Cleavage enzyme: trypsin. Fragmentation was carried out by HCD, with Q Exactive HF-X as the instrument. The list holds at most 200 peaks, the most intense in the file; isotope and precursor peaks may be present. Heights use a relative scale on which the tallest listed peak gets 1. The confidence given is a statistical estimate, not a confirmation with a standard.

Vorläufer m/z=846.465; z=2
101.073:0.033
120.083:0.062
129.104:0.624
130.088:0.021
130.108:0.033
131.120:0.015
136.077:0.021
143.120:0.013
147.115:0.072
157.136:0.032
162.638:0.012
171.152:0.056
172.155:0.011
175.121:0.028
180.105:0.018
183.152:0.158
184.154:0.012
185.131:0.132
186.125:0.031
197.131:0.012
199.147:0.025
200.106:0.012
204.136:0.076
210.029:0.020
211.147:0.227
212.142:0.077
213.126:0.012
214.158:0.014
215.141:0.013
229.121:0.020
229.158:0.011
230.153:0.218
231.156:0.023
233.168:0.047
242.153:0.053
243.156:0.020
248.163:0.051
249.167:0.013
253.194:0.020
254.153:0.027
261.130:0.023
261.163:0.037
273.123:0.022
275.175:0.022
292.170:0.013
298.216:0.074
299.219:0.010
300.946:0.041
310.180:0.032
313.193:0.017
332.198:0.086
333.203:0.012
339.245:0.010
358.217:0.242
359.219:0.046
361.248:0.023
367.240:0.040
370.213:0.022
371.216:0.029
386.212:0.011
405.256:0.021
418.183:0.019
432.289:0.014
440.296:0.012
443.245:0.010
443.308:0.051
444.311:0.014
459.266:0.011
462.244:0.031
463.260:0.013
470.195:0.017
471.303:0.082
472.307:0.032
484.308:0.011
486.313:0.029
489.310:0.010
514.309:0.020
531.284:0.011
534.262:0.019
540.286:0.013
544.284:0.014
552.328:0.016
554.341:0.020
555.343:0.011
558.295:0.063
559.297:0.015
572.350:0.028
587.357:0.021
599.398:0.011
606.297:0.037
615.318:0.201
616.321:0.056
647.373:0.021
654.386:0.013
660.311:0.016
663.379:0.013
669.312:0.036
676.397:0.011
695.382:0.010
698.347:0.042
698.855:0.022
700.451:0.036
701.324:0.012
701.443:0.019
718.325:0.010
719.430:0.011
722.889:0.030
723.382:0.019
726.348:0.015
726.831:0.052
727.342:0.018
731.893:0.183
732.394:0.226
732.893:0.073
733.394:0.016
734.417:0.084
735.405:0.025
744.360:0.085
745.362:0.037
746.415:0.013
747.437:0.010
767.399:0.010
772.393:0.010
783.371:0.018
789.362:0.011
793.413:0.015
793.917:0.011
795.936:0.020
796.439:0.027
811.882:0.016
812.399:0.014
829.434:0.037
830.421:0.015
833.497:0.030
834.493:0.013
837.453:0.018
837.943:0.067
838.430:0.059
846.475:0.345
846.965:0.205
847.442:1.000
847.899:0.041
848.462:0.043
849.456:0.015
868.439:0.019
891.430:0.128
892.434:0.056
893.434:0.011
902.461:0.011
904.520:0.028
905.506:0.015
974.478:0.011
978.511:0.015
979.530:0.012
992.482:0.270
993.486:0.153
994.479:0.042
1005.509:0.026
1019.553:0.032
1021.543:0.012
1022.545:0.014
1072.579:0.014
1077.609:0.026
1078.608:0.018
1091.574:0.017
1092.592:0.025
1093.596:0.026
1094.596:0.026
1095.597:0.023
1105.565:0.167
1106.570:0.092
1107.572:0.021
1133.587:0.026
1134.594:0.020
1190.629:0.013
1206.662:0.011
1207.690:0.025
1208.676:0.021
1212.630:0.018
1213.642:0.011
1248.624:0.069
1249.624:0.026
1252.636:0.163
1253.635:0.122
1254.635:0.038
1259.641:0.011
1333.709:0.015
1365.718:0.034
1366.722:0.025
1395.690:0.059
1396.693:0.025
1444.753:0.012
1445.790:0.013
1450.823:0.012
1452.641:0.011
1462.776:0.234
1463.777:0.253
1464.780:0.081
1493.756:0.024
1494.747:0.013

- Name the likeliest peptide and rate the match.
    TKPLFITFEGPEGAGK (confidence 0.99)

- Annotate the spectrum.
  * 120.083 = Imm-F
* 129.104 = y1-H2O
* 130.088 = y1-NH3
* 130.108 = y1-H2O isotope
* 147.115 = y1
* 186.125 = y2-H2O
* 204.136 = y2
* 212.142 = b2-H2O
* 213.126 = b2-NH3
* 230.153 = b2
* 231.156 = b2 isotope
* 275.175 = y3
* 310.180 = b3-NH3
* 332.198 = y4
* 333.203 = y4 isotope
* 339.245 = internal KPL
* 358.217 = internal PLF
* 359.219 = internal PLF isotope
* 440.296 = b4
* 471.303 = internal PLFI
* 472.307 = internal PLFI isotope
* 486.313 = internal KPLF
* 540.286 = y6-H2O
* 544.284 = y11-H2O²⁺
* 558.295 = y6
* 559.297 = y6 isotope
* 572.350 = internal PLFIT
* 587.357 = b5
* 615.318 = y7
* 616.321 = y7 isotope
* 700.451 = b6
* 722.889 = y14-H2O²⁺
* 723.382 = y14-NH3²⁺
* 726.348 = y8-H2O
* 731.893 = y14²⁺
* 732.394 = y14²⁺ isotope
* 732.893 = y14²⁺ 2nd isotope
* 733.394 = y14²⁺ 3rd isotope
* 744.360 = y8
* 745.362 = y8 isotope
* 795.936 = y15²⁺
* 796.439 = y15²⁺ isotope
* 837.453 = parent-H2O²⁺
* 891.430 = y9
* 892.434 = y9 isotope
* 893.434 = y9 2nd isotope
* 974.478 = y10-H2O
* 992.482 = y10
* 993.486 = y10 isotope
* 1077.609 = b9
* 1078.608 = b9 isotope
* 1105.565 = y11
* 1106.570 = y11 isotope
* 1107.572 = y11 2nd isotope
* 1252.636 = y12
* 1253.635 = y12 isotope
* 1254.635 = y12 2nd isotope
* 1365.718 = y13
* 1366.722 = y13 isotope
* 1444.753 = y14-H2O
* 1462.776 = y14
* 1463.777 = y14 isotope
* 1464.780 = y14 2nd isotope

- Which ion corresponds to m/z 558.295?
  Ion: y6. m/z: 558.295. Corresponds to the last 6 residues (PEGAGK), charge 1+.

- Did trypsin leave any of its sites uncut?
  No.

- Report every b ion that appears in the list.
  b2, b4, b5, b6 and b9.